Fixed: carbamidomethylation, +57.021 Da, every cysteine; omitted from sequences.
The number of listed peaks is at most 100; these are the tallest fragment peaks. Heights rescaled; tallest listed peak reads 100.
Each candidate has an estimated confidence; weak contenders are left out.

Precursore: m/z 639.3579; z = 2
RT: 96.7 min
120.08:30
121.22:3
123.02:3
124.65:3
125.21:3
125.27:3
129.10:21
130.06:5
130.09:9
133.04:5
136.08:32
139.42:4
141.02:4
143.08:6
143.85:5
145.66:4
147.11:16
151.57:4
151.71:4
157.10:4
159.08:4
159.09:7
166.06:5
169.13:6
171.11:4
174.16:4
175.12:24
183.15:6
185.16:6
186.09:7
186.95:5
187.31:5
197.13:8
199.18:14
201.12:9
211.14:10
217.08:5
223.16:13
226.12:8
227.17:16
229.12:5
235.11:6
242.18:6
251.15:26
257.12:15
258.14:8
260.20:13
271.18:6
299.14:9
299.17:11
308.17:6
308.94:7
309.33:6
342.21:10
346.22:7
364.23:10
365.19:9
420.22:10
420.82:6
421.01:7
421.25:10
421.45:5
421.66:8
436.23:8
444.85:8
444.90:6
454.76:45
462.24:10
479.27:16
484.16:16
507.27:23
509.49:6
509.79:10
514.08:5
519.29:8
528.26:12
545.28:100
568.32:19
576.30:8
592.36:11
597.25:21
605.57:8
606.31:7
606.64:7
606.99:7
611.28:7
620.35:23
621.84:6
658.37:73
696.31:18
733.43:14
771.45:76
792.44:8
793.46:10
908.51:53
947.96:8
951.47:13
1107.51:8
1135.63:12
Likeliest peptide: AAGGLHLLPWSR - very high
PTMs: none
Molecular formula: C59H92N18O14
Monoisotopic mass: 1276.7040 Da
Error: -2.2 ppm
Explained intensity: 54%
Backbone bonds with an ion: 7 of 11
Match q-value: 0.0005
Protein: Uncharacterized protein KIAA2013 (KIAA2013, Q8IYS2)
Location: 43-54
Protein's organism: Homo sapiens
Measured neutral mass: 1276.701 Da
Order taken from the database: P9-S11
Fragment matches:
143.08 → b2
159.09 → immonium W
171.11 → internal GL
175.12 → y1
183.15 → internal LP-CO
186.09 → internal AGG
199.18 → internal LL-CO
211.14 → internal LP
223.16 → internal LH-CO
227.17 → internal LL
251.15 → internal LH
257.12 → b4
299.17 → internal AGGL
308.17 → internal GLH
364.23 → internal LHL
365.19 → internal GGLH
454.76 → y7²⁺
479.27 → a6
507.27 → b6
528.26 → y4-NH3
545.28 → y4
568.32 → y10²⁺
592.36 → a7
620.35 → b7
658.37 → y5
733.43 → b8
771.45 → y6
908.51 → y7
1135.63 → y10
Looks chimeric with: HDCALVISGDSLEVCLK (3+), giving y1 147.11, y2 260.20, y3 420.22, b4 484.16, y4 519.29, b5 597.25, b6 696.31

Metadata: The biological source of the sample is Homo sapiens. Sample conditions: strain: HEK 293 Jump In T-REx; material: cells; genotype: overexpression of strep-HA-tagged SLC15A3; treatment: doxycycline induction; dose: 1 µg/mL doxycycline; time: 24 h induction; medium: high-glucose DMEM with 10% FBS; extract: StrepTactin affinity purification. The peptides result from digestion with trypsin. Mass spectrometer Q Exactive, fragmentation HCD.